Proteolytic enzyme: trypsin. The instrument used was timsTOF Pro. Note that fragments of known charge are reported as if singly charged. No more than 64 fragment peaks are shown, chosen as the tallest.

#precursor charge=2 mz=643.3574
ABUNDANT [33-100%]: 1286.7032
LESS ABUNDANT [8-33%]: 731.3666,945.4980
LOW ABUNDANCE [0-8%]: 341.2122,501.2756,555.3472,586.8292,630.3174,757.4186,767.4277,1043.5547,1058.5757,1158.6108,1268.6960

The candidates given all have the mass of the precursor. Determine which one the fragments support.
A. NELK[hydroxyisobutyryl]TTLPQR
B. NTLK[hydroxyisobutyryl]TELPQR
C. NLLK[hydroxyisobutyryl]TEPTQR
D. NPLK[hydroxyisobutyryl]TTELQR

Answer C: NLLK[hydroxyisobutyryl]TEPTQR.

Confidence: high, 90%
Fragment ions:
341.21 → b(3)
501.28 → y(4)
555.35 → b(4)
630.32 → y(5)
731.37 → y(6)
767.43 → b(6)-H2O
945.50 → y(7)
1058.58 → y(8)